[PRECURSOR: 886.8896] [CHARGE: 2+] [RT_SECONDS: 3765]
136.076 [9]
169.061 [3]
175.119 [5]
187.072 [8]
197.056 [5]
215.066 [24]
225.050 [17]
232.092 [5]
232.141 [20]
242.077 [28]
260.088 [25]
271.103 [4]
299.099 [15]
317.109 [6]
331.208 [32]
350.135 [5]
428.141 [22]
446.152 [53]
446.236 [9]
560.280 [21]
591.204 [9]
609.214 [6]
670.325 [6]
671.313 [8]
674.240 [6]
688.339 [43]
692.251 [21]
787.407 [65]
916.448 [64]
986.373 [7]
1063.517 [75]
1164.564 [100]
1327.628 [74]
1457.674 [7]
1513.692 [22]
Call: [Carbamidomethyl]-DSGEYTFEVQNDVGR [70%]; or anything else [30%]
Peak annotations: 136.076 is Y immonium, 169.061 is GE-H2O internal, 175.119 is y(1), 187.072 is GE internal, 232.092 is a(2), 232.141 is y(2), 242.077 is b(2)-H2O, 260.088 is b(2), 299.099 is b(3)-H2O, 317.109 is b(3), 331.208 is y(3), 350.135 is GEY internal, 428.141 is b(4)-H2O, 446.152 is b(4), 446.236 is y(4), 560.280 is y(5), 591.204 is b(5)-H2O, 609.214 is b(5), 670.325 is y(6)-H2O, 671.313 is y(6)-NH3, 688.339 is y(6), 692.251 is b(6)-H2O, 787.407 is y(7), 916.448 is y(8), 986.373 is b(8), 1063.517 is y(9), 1164.564 is y(10), 1327.628 is y(11), 1513.692 is y(13)

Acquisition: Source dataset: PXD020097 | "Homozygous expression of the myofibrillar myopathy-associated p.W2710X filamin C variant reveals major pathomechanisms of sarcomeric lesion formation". The sample was prepared from Mus musculus. Sample details: material: soleus muscle fiber sarcoplasm, laser-microdissected; extract: tryptic digest. Protease used: trypsin. Instrument: Q Exactive.